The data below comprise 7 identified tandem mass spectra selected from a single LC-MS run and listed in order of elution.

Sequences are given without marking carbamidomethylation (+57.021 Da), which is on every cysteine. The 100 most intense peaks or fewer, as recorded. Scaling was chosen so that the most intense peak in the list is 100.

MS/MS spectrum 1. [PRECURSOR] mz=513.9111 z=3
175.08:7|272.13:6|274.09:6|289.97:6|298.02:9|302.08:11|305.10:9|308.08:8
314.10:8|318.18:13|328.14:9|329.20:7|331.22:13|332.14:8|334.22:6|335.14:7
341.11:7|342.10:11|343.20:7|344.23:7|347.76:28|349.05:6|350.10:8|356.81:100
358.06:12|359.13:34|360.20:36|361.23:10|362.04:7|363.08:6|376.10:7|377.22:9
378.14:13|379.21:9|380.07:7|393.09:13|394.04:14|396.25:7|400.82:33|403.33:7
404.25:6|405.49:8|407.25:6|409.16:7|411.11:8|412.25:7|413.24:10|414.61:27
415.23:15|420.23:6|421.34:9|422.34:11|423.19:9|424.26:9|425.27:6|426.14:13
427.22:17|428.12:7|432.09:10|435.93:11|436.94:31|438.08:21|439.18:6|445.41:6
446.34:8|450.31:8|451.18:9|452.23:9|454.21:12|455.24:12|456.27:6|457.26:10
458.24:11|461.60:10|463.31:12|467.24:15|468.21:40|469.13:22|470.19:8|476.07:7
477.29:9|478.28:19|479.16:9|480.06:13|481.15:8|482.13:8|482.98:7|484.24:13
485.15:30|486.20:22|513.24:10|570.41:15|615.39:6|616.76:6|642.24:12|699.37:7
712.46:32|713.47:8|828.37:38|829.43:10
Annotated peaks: 175.08 y1 +R | 615.39 y5 | 712.46 y6 +P | 356.81 y6 2+ | 421.34 y7 2+ +E | 485.15 y13 3+ | 642.24 b6 | 699.37 b7 +G | 350.10 b7 2+ | 828.37 b8 +E | 414.61 b8 2+ | 463.31 b9 2+ +P | 570.41 b11 2+ or y10-H2O 2+ | 713.47 y6 isotope | 829.43 b8 isotope
Putative IDs:
- SHSACVGEPLTPER, probability 0.95
Share of listed intensity explained: 25%
Backbone bonds with an ion: 6 of 13
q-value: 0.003
Precursor neutral mass: 1538.711 Da
Residues the ladder does not order: H2-V6, L10-E13

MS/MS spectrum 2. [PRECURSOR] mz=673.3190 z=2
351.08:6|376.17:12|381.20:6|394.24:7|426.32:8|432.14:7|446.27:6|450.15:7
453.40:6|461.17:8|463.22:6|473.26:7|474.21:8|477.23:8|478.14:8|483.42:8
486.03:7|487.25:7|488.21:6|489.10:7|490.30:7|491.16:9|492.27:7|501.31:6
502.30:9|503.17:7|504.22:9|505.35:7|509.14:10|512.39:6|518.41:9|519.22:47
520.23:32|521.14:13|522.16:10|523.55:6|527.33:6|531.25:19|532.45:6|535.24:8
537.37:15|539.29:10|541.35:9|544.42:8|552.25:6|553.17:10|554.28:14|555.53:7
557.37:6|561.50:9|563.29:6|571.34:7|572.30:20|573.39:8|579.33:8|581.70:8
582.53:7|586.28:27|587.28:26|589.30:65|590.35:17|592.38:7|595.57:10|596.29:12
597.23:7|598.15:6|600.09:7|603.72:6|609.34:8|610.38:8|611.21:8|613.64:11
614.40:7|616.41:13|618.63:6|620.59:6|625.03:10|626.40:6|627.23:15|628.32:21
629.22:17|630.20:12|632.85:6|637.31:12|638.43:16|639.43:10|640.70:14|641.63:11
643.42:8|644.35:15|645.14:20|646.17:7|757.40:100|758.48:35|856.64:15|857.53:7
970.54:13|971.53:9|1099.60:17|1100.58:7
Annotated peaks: 531.25 y5 | 757.40 y7 +PE | 970.54 y9 +NV | 1099.60 y10 +E | 376.17 b3 +M[Oxidation]VE | 490.30 b4 +N | 589.30 b5 +V | 643.42 y6-NH3 | 473.26 b4-NH3 | 571.34 b5-H2O | 572.30 b5-NH3 | 573.39 b5-NH3 isotope | 590.35 b5 isotope | 758.48 y7 isotope | 971.53 y9 isotope | 1100.58 y10 isotope
Putative IDs:
- M[Oxidation]VENVPEPTADK, probability 0.99
Share of listed intensity explained: 29%
Backbone bonds with an ion: 5 of 11
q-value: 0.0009
Precursor neutral mass: 1344.623 Da
Residues the ladder does not order: M1-V2, P6-E7, P8-K12

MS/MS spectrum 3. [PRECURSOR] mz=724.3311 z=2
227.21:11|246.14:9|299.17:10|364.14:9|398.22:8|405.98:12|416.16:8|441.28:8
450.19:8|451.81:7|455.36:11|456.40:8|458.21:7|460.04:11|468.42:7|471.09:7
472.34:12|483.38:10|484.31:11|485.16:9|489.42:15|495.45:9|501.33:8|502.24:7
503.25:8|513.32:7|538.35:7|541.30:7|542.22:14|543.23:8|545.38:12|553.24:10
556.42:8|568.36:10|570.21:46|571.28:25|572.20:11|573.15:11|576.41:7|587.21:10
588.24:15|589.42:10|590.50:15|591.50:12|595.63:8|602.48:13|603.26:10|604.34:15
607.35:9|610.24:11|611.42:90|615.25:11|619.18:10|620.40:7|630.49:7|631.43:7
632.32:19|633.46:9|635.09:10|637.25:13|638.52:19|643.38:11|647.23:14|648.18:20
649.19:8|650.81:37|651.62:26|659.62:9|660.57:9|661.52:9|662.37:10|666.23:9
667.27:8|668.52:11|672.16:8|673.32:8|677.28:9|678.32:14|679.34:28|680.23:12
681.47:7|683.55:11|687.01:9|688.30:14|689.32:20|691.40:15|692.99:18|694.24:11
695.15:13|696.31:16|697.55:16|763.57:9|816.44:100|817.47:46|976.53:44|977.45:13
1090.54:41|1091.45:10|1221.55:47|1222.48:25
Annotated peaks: 246.14 y2 +VK | 590.50 y5 +NDD | 816.44 y7 +PE | 976.53 y8 +C | 1090.54 y9 +N | 1221.55 y10 +M | 611.42 y10 2+ | 227.21 b2 +II | 472.34 b4 +MN | 632.32 b5 +C | 458.21 y4-H2O | 455.36 b4-NH3 | 615.25 b5-NH3 | 604.34 a5 | 633.46 b5 isotope | 817.47 y7 isotope | 977.45 y8 isotope | 1091.45 y9 isotope | 1222.48 y10 isotope
Putative IDs:
- IIMNCPENDDVK, probability 0.99
Share of listed intensity explained: 36%
Backbone bonds with an ion: 6 of 11
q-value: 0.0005
Precursor neutral mass: 1446.648 Da
Residues the ladder does not order: P6-E7, N8-D10, V11-K12

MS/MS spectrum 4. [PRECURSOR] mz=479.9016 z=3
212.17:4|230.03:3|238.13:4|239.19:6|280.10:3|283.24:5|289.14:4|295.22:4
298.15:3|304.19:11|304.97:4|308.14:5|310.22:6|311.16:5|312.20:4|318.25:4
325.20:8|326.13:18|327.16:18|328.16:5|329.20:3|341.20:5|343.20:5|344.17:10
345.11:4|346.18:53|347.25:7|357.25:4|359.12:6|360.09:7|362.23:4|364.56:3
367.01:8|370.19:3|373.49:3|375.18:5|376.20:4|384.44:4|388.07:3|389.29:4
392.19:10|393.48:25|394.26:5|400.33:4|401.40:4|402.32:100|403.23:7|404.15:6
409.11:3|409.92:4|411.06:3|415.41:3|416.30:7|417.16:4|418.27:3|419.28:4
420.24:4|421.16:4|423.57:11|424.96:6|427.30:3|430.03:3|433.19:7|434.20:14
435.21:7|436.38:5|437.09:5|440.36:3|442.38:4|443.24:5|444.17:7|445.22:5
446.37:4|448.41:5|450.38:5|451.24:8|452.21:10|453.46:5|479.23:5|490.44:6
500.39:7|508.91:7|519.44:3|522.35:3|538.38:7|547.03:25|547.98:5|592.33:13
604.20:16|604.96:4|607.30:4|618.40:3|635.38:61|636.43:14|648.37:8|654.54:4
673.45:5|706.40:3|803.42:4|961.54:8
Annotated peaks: 289.14 y2 +NR | 346.18 y3 +G | 592.33 y5 +DM | 706.40 y6 +N | 803.42 y7 +P | 402.32 y7 2+ | 522.35 b5 | 635.38 b6 +I | 367.01 b7 2+ +P | 423.57 b8 2+ +N | 961.54 b9 +D | 547.03 b10 2+ +M | 393.48 y7-H2O 2+ | 636.43 b6 isotope
Putative IDs:
- GDVHIIPNDMGNR, probability 0.99
Share of listed intensity explained: 41%
Backbone bonds with an ion: 7 of 12
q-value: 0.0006
Precursor neutral mass: 1436.683 Da
Residues the ladder does not order: G1-I5, N12-R13

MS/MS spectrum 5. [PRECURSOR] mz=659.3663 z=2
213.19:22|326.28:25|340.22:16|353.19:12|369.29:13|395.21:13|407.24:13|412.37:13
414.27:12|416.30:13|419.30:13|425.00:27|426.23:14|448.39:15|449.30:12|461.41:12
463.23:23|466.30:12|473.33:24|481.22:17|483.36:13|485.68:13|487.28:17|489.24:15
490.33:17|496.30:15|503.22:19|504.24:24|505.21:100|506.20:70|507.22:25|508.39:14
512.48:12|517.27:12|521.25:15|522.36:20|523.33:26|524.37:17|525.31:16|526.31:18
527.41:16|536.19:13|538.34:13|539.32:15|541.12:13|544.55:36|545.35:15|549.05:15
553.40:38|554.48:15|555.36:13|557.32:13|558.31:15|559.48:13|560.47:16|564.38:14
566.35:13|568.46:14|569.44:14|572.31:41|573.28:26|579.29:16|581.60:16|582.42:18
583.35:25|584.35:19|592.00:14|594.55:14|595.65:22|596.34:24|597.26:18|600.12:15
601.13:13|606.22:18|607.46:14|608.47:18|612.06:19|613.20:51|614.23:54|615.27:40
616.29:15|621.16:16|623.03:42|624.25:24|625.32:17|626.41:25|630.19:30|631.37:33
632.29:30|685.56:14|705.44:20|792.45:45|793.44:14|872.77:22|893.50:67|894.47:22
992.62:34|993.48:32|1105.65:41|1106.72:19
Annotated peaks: 461.41 y4 | 705.44 y6 +DE | 792.45 y7 +S | 893.50 y8 +T | 992.62 y9 +V | 1105.65 y10 +I | 553.40 y10 2+ | 213.19 b2 +VI | 326.28 b3 +I | 793.44 y7 isotope | 894.47 y8 isotope | 1106.72 y10 isotope
Putative IDs:
- VIIVTSDENSLK, probability 0.99
Share of listed intensity explained: 16%
Backbone bonds with an ion: 6 of 11
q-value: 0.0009
Precursor neutral mass: 1316.718 Da
Residues the ladder does not order: V1-I2, D7-E8, N9-K12

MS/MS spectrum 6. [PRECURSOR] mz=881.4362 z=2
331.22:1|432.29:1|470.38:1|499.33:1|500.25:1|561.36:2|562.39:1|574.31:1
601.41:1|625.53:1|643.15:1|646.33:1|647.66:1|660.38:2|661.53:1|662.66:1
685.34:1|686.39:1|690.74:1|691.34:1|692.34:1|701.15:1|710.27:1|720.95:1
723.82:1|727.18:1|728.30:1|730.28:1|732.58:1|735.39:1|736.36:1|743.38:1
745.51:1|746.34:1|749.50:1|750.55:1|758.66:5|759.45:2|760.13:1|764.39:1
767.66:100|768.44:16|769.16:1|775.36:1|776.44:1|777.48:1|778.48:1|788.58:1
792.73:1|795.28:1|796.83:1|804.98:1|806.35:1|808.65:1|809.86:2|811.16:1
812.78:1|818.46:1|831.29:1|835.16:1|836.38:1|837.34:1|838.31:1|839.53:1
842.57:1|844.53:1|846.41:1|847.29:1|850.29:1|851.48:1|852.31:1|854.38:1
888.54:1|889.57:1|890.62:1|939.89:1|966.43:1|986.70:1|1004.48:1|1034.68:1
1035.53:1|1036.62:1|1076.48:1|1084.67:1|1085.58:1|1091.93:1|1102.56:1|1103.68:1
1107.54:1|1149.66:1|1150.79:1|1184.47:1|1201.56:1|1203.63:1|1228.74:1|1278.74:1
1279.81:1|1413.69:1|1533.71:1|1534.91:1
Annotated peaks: 759.45 y7 | 767.66 y14 2+ | 758.66 y14-H2O 2+
Putative IDs:
- EVPGTENFEVVETGVR, probability 0.90
Share of listed intensity explained: 63%
Backbone bonds with an ion: 2 of 15
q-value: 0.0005
Precursor neutral mass: 1760.858 Da
Residues the ladder does not order: E1-V2, P3-E9, V10-R16

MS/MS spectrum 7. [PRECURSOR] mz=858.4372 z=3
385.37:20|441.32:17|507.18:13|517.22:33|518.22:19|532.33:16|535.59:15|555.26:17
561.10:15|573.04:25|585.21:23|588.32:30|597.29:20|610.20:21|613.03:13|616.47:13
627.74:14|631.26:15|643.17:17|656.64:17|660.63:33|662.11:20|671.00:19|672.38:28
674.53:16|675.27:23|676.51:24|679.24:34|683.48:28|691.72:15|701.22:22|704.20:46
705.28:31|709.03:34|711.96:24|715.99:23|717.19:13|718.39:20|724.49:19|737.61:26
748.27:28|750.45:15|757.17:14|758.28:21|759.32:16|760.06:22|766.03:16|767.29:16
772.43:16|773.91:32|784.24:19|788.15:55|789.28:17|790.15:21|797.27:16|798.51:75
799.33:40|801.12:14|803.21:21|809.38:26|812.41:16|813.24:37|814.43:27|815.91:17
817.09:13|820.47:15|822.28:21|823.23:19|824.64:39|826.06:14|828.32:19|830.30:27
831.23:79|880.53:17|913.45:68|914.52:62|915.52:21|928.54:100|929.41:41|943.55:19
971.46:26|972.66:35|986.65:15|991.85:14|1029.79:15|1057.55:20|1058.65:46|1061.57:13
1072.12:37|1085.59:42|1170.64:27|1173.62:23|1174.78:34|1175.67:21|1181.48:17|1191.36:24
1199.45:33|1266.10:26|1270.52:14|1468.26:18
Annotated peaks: 517.22 y5 | 798.51 y8 +PAI | 913.45 y9 +D | 1174.78 y11 +NF | 585.21 b6 | 672.38 b7 +S | 971.46 b10 +GLE | 1199.45 b12 +LD | 1270.52 b13 +A | 831.23 b16 2+ +ENF | 972.66 b19 2+ +DPA | 1085.59 b21 2+ +IL | 701.22 y7 or a8 | 1181.48 y23 2+ or b12-H2O | 799.33 y8 isotope | 1175.67 y11 isotope
Putative IDs:
- LVGEEGSGLELDAENFDPAILGTVK, probability 0.90
Share of listed intensity explained: 23%
Backbone bonds with an ion: 11 of 24
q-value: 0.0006
Precursor neutral mass: 2572.290 Da
Residues the ladder does not order: L1-G6, G8-E10, L11-D12, N15-F16, P18-A19, G22-K25

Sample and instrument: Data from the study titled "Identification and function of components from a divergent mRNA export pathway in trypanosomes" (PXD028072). The sample originates from Trypanosoma cruzi Dm28c. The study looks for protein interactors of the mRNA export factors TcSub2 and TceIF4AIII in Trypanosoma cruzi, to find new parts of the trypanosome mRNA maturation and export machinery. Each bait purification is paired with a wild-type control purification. The sample: strain: Dm28c; genotype: wild type. Proteins were cut into peptides with trypsin. The peptides were measured on LTQ Orbitrap XL ETD. Low-resolution MS/MS; allow 0.5 m/z on fragment masses.